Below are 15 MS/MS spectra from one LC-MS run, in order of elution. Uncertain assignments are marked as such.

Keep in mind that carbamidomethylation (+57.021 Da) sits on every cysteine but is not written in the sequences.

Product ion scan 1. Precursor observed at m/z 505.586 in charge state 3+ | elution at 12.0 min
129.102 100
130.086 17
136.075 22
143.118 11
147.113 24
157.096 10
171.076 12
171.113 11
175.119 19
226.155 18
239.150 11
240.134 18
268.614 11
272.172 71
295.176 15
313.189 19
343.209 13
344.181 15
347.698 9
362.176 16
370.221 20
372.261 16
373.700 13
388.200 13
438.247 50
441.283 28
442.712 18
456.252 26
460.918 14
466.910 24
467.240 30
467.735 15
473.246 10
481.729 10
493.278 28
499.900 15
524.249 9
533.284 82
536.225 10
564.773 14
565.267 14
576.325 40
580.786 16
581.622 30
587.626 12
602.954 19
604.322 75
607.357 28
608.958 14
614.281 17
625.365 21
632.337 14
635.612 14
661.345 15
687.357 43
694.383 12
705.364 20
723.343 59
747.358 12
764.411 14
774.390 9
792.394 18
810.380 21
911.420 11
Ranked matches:
1. RVGGYATSPSS(ph)PKK 0.90
2. RVGGYATSPS(ph)SPKK 0.05
PTMs: phosphorylation on S11 | Cleavages seen: 7 of 13
Explained peaks for the leading candidate: 147.113 (y1), 372.261 (y3), 723.343 (y6), 362.176 (y6(2+)), 810.380 (y7), 911.420 (y8), 370.221 (b4), 533.284 (b5), 604.322 (b6), 705.364 (b7), 792.394 (b8), 129.102 (y1-H2O), 130.086 (y1-NH3), 441.283 (y4-H3PO4), 625.365 (y6-H3PO4), 313.189 (y6-H3PO4(2+)), 239.150 (b2-NH3), 687.357 (b7-H2O), 344.181 (b7-H2O(2+)), 774.390 (b8-H2O), 576.325 (a6), 764.411 (a8), 499.900 (parent-NH3(3+)), 136.075 (imm. Y)

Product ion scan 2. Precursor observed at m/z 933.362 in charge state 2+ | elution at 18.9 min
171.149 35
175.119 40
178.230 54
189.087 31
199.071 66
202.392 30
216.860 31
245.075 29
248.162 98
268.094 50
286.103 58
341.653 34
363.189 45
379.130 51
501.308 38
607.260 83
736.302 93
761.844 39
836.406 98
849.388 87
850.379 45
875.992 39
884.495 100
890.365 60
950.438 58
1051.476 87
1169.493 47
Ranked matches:
1. ESSES(ph)TNTTIEDEDTK 0.45
2. ES(ph)SESTNTTIEDEDTK 0.20
3. ESS(ph)ESTNTTIEDEDTK 0.15
4. ESSEST(ph)NTTIEDEDTK 0.10
Explained peaks for the leading candidate: 248.162 (y2), 363.189 (y3), 607.260 (y5), 736.302 (y6), 849.388 (y7), 950.438 (y8), 1051.476 (y9), 199.071 (b2-H2O), 286.103 (b3-H2O), 189.087 (a2)

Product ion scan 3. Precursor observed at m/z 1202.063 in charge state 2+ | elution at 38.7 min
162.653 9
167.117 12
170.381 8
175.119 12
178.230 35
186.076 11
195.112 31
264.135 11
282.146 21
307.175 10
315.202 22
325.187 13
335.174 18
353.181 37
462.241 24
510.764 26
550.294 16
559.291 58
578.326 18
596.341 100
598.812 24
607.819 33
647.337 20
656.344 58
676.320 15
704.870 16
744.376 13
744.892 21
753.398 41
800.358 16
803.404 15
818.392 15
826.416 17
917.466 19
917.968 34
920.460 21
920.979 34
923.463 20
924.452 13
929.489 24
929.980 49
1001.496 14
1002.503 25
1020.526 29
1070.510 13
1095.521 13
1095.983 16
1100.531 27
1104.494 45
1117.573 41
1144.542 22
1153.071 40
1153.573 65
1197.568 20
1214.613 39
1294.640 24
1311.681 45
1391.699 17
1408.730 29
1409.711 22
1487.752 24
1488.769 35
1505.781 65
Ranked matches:
1. S(ph)SYGAPPSAPPPPPPPPPQGGSQR 0.70
2. SS(ph)YGAPPSAPPPPPPPPPQGGSQR 0.15
Explained peaks for the leading candidate: 175.119 (y1), 826.416 (y8), 923.463 (y9), 1020.526 (y10), 1117.573 (y11), 1214.613 (y12), 607.819 (y12(2+)), 1311.681 (y13), 656.344 (y13(2+)), 1408.730 (y14), 704.870 (y14(2+)), 1505.781 (y15), 753.398 (y15(2+)), 929.489 (y19(2+)), 1002.503 (y10-H2O), 598.812 (y12-H2O(2+)), 1294.640 (y13-NH3), 647.337 (y13-H2O(2+)), 1391.699 (y14-NH3), 1488.769 (y15-NH3), 744.892 (y15-NH3(2+)), 920.979 (y19-NH3(2+)), 800.358 (b9-H3PO4), 1153.071 (parent-H3PO4(2+)), 167.117 (int PP-CO), 195.112 (int PP), 264.135 (int PPS-H2O), 282.146 (int PPS), 353.181 (int APPS), 1153.573 (parent-H3PO4(2+) M+1)

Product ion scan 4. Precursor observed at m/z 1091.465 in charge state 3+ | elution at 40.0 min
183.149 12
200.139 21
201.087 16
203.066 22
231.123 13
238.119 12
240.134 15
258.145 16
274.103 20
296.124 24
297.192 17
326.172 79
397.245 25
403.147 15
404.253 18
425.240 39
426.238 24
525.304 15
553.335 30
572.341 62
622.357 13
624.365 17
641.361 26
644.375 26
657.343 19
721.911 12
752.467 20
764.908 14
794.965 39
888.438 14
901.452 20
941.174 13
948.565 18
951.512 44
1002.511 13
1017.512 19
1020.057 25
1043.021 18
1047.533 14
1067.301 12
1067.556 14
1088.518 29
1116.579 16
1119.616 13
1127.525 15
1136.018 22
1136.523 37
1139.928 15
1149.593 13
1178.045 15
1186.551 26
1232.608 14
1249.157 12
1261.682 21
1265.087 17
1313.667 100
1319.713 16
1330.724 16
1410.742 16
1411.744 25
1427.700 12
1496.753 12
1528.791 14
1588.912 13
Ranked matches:
1. SDAEEDGVTGS(ph)QDEEDSKPKAEEDEILNR 0.80
2. SDAEEDGVT(ph)GSQDEEDSKPKAEEDEILNR 0.05
Explained peaks for the leading candidate: 644.375 (y5), 888.438 (y7), 1088.518 (y9), 1313.667 (y11), 657.343 (y11(2+)), 1528.791 (y13), 764.908 (y13(2+)), 203.066 (b2), 274.103 (b3), 403.147 (b4), 1136.018 (y20-H3PO4(2+)), 1186.551 (y21-H3PO4(2+)), 240.134 (int GVT-H2O), 258.145 (int GVT), 297.192 (int PKA), 426.238 (int PKAE), 1136.523 (y20-H3PO4(2+) M+1)

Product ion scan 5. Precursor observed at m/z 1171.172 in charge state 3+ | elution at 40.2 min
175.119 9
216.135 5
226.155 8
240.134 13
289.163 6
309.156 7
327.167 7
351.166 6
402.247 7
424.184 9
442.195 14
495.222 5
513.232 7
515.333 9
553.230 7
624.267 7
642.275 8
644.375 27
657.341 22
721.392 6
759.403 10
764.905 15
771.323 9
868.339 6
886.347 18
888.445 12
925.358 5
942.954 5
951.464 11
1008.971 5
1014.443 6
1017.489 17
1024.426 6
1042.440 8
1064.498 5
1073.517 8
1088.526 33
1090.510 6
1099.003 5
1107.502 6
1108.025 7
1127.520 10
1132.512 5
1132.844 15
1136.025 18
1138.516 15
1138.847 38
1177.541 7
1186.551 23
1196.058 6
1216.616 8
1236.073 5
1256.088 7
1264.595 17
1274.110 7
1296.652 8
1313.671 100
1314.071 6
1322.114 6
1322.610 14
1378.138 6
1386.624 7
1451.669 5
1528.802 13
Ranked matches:
1. (pyro)-QKSDAEEDGVTGS(ph)QDEEDSKPKAEEDEILNR 0.95
PTMs: cyclisation to pyroglutamate on the N-terminus and phosphorylation on S13 | Cleavages seen: 23 of 30
Explained peaks: 175.119 (y1), 289.163 (y2), 402.247 (y3), 515.333 (y4), 644.375 (y5), 759.403 (y6), 888.445 (y7), 1017.489 (y8), 1088.526 (y9), 1216.616 (y10), 1313.671 (y11), 657.341 (y11(2+)), 721.392 (y12(2+)), 1528.802 (y13), 764.905 (y13(2+)), 951.464 (y16(2+)), 1008.971 (y17(2+)), 240.134 (b2), 327.167 (b3), 442.195 (b4), 513.232 (b5), 642.275 (b6), 771.323 (b7), 886.347 (b8), 1042.440 (b10), 1296.652 (y11-NH3), 942.954 (y16-NH3(2+)), 1064.498 (y18-NH3(2+)), 1136.025 (y20-H3PO4(2+)), 1186.551 (y21-H3PO4(2+)), 1264.595 (y23-H3PO4(2+)), 1322.114 (y24-H3PO4(2+)), 1386.624 (y25-H3PO4(2+)), 309.156 (b3-H2O), 424.184 (b4-H2O), 495.222 (b5-H2O), 624.267 (b6-H2O), 868.339 (b8-H2O), 925.358 (b9-H2O), 1024.426 (b10-H2O), 1014.443 (a10), 1138.516 (parent-H3PO4(3+)), 216.135 (int KS), 226.155 (int KP), 1138.847 (parent-H3PO4(3+) M+1), 1322.610 (y24-H3PO4(2+) M+1)

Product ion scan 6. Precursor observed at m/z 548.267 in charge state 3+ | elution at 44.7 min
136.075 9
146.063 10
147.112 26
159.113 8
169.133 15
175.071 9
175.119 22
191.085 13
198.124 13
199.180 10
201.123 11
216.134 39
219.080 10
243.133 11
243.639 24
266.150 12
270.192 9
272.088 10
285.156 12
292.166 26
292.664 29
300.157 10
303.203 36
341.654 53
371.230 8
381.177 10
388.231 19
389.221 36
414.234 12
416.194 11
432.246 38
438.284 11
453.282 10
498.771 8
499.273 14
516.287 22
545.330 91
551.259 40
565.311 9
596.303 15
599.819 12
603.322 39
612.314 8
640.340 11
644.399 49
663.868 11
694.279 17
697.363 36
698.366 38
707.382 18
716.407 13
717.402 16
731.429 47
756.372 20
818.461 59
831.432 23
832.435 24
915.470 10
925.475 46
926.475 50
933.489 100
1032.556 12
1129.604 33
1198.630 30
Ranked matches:
1. MSKS(ph)PVDSSVLEGVK 0.98
PTMs: phosphorylation on S4 | Cleavages seen: 12 of 14
Explained peaks: 147.112 (y1), 303.203 (y3), 432.246 (y4), 545.330 (y5), 644.399 (y6), 731.429 (y7), 818.461 (y8), 933.489 (y9), 1032.556 (y10), 1129.604 (y11), 565.311 (y11(2+)), 756.372 (y14(2+)), 219.080 (b2), 414.234 (y4-H2O), 915.470 (y9-H2O), 1198.630 (y12-H3PO4), 599.819 (y12-H3PO4(2+)), 663.868 (y13-H3PO4(2+)), 707.382 (y14-H3PO4(2+)), 416.194 (b4-H3PO4), 612.314 (b6-H3PO4), 191.085 (a2), 175.071 (int SS), 198.124 (int SK-H2O), 216.134 (int SK), 243.133 (int LE), 300.157 (int LEG)

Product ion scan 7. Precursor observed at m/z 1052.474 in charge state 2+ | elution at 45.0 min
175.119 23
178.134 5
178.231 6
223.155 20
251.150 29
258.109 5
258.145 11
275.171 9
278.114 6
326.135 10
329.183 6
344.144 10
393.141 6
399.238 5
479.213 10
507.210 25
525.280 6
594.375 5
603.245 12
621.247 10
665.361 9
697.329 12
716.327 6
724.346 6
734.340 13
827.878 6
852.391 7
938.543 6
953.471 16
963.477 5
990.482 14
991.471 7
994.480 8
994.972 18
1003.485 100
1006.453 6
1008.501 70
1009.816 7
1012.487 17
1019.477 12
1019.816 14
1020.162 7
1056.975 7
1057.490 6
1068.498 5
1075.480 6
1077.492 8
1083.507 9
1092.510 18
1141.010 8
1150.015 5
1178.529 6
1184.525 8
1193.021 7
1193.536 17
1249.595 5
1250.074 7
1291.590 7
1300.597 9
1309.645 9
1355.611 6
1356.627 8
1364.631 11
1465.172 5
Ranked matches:
1. RIEGS(ph)GDQIDTYELSGGAR 0.90
PTMs: phosphorylation on S5 | Cleavages seen: 5 of 18
Explained peaks: 175.119 (y1), 953.471 (y9), 1068.498 (y10), 1309.645 (y12), 399.238 (b3), 525.280 (b5-H3PO4), 697.329 (b7-H3PO4), 852.391 (b16-H3PO4(2+)), 1003.485 (parent-H3PO4(2+)), 258.145 (int LSG)

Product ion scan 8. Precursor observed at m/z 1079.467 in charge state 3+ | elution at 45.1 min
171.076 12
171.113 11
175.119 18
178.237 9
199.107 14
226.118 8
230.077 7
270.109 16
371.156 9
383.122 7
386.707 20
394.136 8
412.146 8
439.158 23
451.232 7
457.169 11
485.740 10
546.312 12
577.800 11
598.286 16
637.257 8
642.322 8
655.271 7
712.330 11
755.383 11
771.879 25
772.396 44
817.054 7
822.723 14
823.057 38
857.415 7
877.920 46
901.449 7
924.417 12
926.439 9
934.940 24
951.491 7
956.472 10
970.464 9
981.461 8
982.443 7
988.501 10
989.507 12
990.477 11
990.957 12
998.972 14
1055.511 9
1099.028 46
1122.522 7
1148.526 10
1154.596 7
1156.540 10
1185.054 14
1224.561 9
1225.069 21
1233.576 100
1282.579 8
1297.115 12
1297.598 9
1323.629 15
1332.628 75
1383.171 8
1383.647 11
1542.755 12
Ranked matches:
1. GDGGSTPTPGDSLQNPDTASEALS(ph)EPESQRR 0.90
PTMs: phosphorylation on S24 | Cleavages seen: 6 of 30
Explained peaks: 175.119 (y1), 546.312 (y4), 772.396 (y6), 386.707 (y6(2+)), 901.449 (y7), 451.232 (y7(2+)), 1282.579 (y23(2+)), 230.077 (b3), 755.383 (y6-NH3), 970.464 (y8-H3PO4), 485.740 (y8-H3PO4(2+)), 1154.596 (y10-H3PO4), 577.800 (y10-H3PO4(2+)), 642.322 (y11-H3PO4(2+)), 1542.755 (y14-H3PO4), 771.879 (y14-H3PO4(2+)), 877.920 (y16-H3PO4(2+)), 934.940 (y17-H3PO4(2+)), 998.972 (y18-H3PO4(2+)), 1055.511 (y19-H3PO4(2+)), 1099.028 (y20-H3PO4(2+)), 1156.540 (y21-H3PO4(2+)), 1185.054 (y22-H3PO4(2+)), 1233.576 (y23-H3PO4(2+)), 1332.628 (y25-H3PO4(2+)), 1383.171 (y26-H3PO4(2+)), 457.169 (b6-H2O), 655.271 (b8-H2O), 171.113 (int TP-CO), 199.107 (int TP), 270.109 (int PGD), 371.156 (int TPGD), 598.286 (int PGDSLQ)

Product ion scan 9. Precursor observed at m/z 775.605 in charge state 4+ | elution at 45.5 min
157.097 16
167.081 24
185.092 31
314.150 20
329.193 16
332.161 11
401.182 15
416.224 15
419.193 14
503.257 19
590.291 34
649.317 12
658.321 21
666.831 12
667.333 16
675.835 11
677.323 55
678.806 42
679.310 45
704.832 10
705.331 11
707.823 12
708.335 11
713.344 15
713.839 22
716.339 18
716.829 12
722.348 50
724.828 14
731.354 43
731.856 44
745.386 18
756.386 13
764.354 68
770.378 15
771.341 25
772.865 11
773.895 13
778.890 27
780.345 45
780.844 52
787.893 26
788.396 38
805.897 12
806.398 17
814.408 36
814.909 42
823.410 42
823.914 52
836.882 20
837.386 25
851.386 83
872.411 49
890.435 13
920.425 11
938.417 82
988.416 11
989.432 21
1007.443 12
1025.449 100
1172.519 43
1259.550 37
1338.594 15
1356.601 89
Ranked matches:
1. SS(ph)PKEELHPTASSQLAPSFSSSSSSSSGPR 0.80
2. S(ph)SPKEELHPTASSQLAPSFSSSSSSSSGPR 0.15
Explained peaks for the leading candidate: 329.193 (y3), 416.224 (y4), 503.257 (y5), 590.291 (y6), 677.323 (y7), 764.354 (y8), 851.386 (y9), 938.417 (y10), 1025.449 (y11), 1172.519 (y12), 1259.550 (y13), 1356.601 (y14), 678.806 (y14(2+)), 988.416 (b8), 780.345 (b14(2+)), 836.882 (b15(2+)), 1007.443 (y11-H2O), 1338.594 (y14-H2O), 890.435 (b8-H3PO4), 731.354 (b14-H3PO4(2+)), 787.893 (b15-H3PO4(2+)), 823.410 (b16-H3PO4(2+)), 771.341 (parent-NH3(4+)), 157.097 (int PS-CO), 167.081 (int PS-H2O), 185.092 (int PS), 314.150 (int PSF-H2O), 332.161 (int PSF), 419.193 (int PSFS), 679.310 (y14(2+) M+1), 731.856 (b14-H3PO4(2+) M+1), 780.844 (b14(2+) M+1), 788.396 (b15-H3PO4(2+) M+1), 823.914 (b16-H3PO4(2+) M+1), 837.386 (b15(2+) M+1)

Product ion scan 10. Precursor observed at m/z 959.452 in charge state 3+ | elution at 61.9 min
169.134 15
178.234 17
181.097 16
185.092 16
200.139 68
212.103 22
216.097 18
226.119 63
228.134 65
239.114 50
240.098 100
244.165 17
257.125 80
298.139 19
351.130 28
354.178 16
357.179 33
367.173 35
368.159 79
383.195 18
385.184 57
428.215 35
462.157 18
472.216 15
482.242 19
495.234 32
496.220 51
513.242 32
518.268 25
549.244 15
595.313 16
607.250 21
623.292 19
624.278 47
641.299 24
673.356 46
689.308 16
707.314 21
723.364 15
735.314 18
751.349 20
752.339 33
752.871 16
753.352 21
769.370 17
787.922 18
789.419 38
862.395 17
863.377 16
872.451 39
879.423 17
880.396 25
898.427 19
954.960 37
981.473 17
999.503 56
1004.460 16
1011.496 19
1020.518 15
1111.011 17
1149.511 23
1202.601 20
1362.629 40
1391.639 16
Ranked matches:
1. NLEAVETLGSTSTICSDKT(ph)GTLTQNR 0.65
2. NLEAVETLGSTSTICS(ph)DKTGTLTQNR 0.15
3. NLEAVETLGSTSTICSDKTGT(ph)LTQNR 0.10
Explained peaks for the leading candidate: 518.268 (y4), 789.419 (y7), 1111.011 (y20(2+)), 228.134 (b2), 357.179 (b3), 428.215 (b4), 1202.601 (b12), 872.451 (y8-H3PO4), 954.960 (y18-H3PO4(2+)), 1011.496 (y19-H3PO4(2+)), 200.139 (a2)

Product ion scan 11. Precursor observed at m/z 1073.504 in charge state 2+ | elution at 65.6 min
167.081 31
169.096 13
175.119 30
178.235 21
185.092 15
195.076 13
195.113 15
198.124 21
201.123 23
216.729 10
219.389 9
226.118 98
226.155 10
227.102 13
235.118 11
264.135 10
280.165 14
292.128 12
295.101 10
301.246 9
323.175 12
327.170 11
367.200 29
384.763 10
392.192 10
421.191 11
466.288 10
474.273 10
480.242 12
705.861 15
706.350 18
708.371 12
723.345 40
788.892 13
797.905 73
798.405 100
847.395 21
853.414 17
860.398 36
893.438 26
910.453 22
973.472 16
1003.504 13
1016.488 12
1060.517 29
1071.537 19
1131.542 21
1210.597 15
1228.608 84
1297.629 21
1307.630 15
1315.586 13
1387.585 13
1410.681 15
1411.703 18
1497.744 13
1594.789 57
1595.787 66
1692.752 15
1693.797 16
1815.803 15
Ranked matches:
1. DLPQPSLS(ph)PASLHSQGFER 0.99
PTMs: phosphorylation on S8 | Cleavages seen: 8 of 18
Explained peaks: 175.119 (y1), 723.345 (y6), 860.398 (y7), 973.472 (y8), 1060.517 (y9), 1131.542 (y10), 1228.608 (y11), 1692.752 (y15), 1210.597 (y11-H2O), 1297.629 (y12-H3PO4), 705.861 (y13-H3PO4(2+)), 1497.744 (y14-H3PO4), 1594.789 (y15-H3PO4), 797.905 (y15-H3PO4(2+)), 910.453 (y17-H3PO4(2+)), 201.123 (a2), 798.405 (y15-H3PO4(2+) M+1), 1595.787 (y15-H3PO4 M+1)

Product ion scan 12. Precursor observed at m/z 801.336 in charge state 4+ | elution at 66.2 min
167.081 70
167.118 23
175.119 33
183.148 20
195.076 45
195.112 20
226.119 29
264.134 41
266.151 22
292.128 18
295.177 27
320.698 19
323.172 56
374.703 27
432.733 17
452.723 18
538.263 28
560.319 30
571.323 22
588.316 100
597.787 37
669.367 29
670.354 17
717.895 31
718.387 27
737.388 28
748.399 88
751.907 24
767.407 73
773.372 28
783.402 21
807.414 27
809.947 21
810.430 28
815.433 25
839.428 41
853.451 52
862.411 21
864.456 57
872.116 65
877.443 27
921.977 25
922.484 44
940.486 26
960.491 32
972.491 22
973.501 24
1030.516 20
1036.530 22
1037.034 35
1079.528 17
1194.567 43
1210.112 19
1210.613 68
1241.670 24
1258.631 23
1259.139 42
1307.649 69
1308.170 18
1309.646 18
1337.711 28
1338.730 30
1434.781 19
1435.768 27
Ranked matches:
1. LGEESKEPLS(ph)DEDEEDNDDVEPISEFR 0.55
2. LGEES(ph)KEPLSDEDEEDNDDVEPISEFR 0.05
Explained peaks for the leading candidate: 175.119 (y1), 226.119 (y3(2+)), 538.263 (y4), 748.399 (y6), 374.703 (y6(2+)), 877.443 (y7), 773.372 (b7)

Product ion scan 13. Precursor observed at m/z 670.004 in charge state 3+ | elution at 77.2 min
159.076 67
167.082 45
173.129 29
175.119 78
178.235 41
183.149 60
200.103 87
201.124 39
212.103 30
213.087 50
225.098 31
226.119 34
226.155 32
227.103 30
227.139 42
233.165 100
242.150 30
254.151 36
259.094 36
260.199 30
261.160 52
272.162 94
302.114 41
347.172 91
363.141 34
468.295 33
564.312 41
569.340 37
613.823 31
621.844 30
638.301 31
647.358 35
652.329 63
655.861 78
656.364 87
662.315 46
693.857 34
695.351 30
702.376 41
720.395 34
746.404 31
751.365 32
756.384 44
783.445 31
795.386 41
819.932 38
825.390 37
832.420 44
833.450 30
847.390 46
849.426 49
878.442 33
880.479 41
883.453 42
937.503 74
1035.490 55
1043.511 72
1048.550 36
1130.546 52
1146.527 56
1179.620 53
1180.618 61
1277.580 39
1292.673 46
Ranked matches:
1. SALFAQINQGES(ph)ITHALK 0.95
2. SALFAQINQGESIT(ph)HALK 0.05
PTMs: phosphorylation on S12 | Cleavages seen: 9 of 17
Explained peaks for the leading candidate: 260.199 (y2), 468.295 (y4), 569.340 (y5), 849.426 (y7), 1035.490 (y9), 1277.580 (y11), 795.386 (y14(2+)), 159.076 (b2), 272.162 (b3), 880.479 (y8-H3PO4), 937.503 (y9-H3PO4), 1146.527 (y10-NH3), 1179.620 (y11-H3PO4), 751.365 (y13-NH3(2+)), 746.404 (y14-H3PO4(2+)), 819.932 (y15-H3PO4(2+)), 254.151 (b3-H2O), 347.172 (int FAQ), 1180.618 (y11-H3PO4 M+1)

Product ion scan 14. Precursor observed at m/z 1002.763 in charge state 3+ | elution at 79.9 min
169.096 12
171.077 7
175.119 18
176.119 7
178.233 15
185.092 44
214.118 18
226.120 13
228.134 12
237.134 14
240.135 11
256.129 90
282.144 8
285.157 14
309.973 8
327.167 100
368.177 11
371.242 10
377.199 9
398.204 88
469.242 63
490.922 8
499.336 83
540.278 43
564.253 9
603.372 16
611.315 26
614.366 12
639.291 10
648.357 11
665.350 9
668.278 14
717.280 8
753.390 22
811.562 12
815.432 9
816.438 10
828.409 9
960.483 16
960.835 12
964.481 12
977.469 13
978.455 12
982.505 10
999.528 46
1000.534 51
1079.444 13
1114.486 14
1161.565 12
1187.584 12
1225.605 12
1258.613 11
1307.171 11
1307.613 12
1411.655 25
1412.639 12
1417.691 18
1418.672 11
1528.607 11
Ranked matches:
1. (ac)-AAAAAAAAAAGDSDS(ph)WDADTFSM(ox)EDPVRK 0.50
2. (ac)-AAAAAAAAAAGDS(ph)DSWDADTFSM(ox)EDPVRK 0.40
Explained peaks for the leading candidate: 499.336 (y4), 614.366 (y5), 977.469 (y8), 1411.655 (y12), 185.092 (b2), 256.129 (b3), 327.167 (b4), 398.204 (b5), 469.242 (b6), 540.278 (b7), 611.315 (b8), 753.390 (b10), 228.134 (a3), 214.118 (int AAA), 285.157 (int AAAA)

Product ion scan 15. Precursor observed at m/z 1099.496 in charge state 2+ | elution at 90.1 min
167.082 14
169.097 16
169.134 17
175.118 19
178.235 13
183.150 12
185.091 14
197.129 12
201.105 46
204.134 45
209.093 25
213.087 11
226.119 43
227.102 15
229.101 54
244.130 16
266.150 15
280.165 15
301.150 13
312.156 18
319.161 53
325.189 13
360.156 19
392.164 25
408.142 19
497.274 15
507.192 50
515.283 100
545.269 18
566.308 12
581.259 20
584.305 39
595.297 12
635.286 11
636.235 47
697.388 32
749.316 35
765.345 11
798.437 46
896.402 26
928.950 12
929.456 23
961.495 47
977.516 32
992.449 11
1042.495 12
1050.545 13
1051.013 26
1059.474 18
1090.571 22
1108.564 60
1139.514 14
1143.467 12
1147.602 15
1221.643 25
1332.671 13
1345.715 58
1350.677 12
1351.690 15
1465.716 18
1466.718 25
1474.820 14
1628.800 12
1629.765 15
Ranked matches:
1. DKPMYDEIFYTLS(ph)PVDGK 0.99
PTMs: phosphorylation on S13 | Cleavages seen: 7 of 17
Explained peaks: 204.134 (y2), 319.161 (y3), 515.283 (y5), 1059.474 (y9), 244.130 (b2), 635.286 (b5), 992.449 (b8), 1139.514 (b9), 301.150 (y3-H2O), 497.274 (y5-H2O), 584.305 (y6-H3PO4), 697.388 (y7-H3PO4), 798.437 (y8-H3PO4), 961.495 (y9-H3PO4), 1108.564 (y10-H3PO4), 1221.643 (y11-H3PO4), 1465.716 (y13-H3PO4), 1628.800 (y14-H3PO4), 928.950 (y16-H3PO4(2+)), 226.119 (b2-H2O), 227.102 (b2-NH3), 169.134 (int PV-CO), 197.129 (int PV), 201.105 (int PM-CO), 229.101 (int PM), 312.156 (int PVD), 392.164 (int PMY), 408.142 (int YDE), 507.192 (int PMYD), 636.235 (int PMYDE), 749.316 (int PMYDEI), 929.456 (y16-H3PO4(2+) M+1), 1466.718 (y13-H3PO4 M+1)

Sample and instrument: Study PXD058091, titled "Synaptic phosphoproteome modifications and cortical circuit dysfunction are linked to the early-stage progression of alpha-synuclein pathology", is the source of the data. The origin of the sample is Mus musculus. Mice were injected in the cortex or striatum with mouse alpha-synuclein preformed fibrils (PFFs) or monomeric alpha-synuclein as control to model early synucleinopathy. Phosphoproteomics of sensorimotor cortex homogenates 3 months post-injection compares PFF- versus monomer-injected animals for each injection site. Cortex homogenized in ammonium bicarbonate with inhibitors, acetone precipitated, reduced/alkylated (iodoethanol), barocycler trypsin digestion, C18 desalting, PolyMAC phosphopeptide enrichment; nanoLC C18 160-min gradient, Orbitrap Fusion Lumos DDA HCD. Experimental condition: strain: C57; material: sensorimotor cortex homogenate; treatment: monomeric alpha-synuclein (control); time: 3 months post-injection; extract: phosphopeptide enrichment (PolyMAC). Proteolysis was carried out with trypsin. The mass spectrometer used was Orbitrap Fusion Lumos, with HCD as the fragmentation method.